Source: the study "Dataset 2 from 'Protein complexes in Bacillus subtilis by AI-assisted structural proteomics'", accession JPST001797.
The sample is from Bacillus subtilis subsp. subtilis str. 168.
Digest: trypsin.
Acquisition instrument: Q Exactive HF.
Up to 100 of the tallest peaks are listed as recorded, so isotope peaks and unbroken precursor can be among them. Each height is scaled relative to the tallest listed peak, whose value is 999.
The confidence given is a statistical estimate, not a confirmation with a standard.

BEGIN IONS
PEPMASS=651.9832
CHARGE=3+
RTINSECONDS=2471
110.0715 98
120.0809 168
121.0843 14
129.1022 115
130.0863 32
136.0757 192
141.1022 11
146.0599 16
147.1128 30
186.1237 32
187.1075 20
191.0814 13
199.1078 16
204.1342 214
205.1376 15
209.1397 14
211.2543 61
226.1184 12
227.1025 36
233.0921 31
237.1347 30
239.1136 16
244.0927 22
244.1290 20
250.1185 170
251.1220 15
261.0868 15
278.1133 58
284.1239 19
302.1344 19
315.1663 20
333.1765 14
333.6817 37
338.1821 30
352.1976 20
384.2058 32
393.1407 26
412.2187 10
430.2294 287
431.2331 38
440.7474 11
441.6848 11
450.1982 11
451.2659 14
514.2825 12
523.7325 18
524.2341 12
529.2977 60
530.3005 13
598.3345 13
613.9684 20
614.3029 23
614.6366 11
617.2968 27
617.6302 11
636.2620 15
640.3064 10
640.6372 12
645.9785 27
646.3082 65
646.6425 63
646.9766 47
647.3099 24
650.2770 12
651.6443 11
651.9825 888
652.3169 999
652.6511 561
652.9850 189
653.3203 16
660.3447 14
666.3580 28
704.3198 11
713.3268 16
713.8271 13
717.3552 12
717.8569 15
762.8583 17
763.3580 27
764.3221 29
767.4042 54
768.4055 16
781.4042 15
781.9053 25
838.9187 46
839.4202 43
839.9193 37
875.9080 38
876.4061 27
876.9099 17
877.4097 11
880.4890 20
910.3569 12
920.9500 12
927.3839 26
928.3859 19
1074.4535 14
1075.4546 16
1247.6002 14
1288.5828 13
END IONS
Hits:
1. NYDKDQYFLTHVPEGK | 99%
Molecular formula: C89H128N22O28 | Precursor error: +0.5 ppm | Matched intensity: 94% | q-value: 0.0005 | Protein: ATP-dependent zinc metalloprotease FtsH (ftsH, P37476) | Residues: 69-84 | Precursor neutral mass: 1952.928 Da
Peaks accounted for:
- y1, 147.11
- y2, 204.13
- y3, 333.18
- y4, 430.23
- y5, 529.30
- y6, 666.36
- y6++, 333.68
- y7, 767.40
- y7++, 384.21
- y8, 880.49
- y8++, 440.75
- y9++, 514.28
- y12++, 717.36
- y13++, 781.40
- y14++, 838.92
- y15+++, 613.97
- b2, 278.11
- b3, 393.14
- b5, 636.26
- b6, 764.32
- b7, 927.38
- b8, 1074.45
- b10, 1288.58
- b11++, 713.33
- b12++, 762.86
- b14++, 875.91
- y1-H2O, 129.10
- y1-NH3, 130.09
- y2-H2O, 186.12
- y2-NH3, 187.11
- y3-H2O, 315.17
- y4-H2O, 412.22
- b2-NH3, 261.09
- b7-NH3, 910.36
- b11-H2O++, 704.32
- a2, 250.12
- p-H2O+++, 645.98
- p-NH3+++, 646.31
- p+++, 651.98
- internal PE-CO, 199.11
- internal HV-CO, 209.14
- internal PE, 227.10
- internal HV, 237.13
- internal TH, 239.11
- internal DQ, 244.09
- internal DK, 244.13
- internal PEG, 284.12
- internal THV, 338.18
- internal LTH, 352.20
- internal LTHV, 451.27
- imm. H, 110.07
- imm. F, 120.08
- imm. Y, 136.08
- imm. F isotope, 121.08
- y2 isotope, 205.14
- a2 isotope, 251.12
- y4 isotope, 431.23
- y5 isotope, 530.30
- y15+++ isotope, 614.30
- y15+++ 2nd isotope, 614.64
- p-NH3+++ isotope, 646.64
- p-NH3+++ 2nd isotope, 646.98
- p-NH3+++ 3rd isotope, 647.31
- p+++ isotope, 652.32
- p+++ 2nd isotope, 652.65
- p+++ 3rd isotope, 652.99
- b11++ isotope, 713.83
- y12++ isotope, 717.86
- b12++ isotope, 763.36
- y7 isotope, 768.41
- y13++ isotope, 781.91
- y14++ isotope, 839.42
- y14++ 2nd isotope, 839.92
- b14++ isotope, 876.41
- b14++ 2nd isotope, 876.91
- b14++ 3rd isotope, 877.41
- b7 isotope, 928.39
- b8 isotope, 1075.45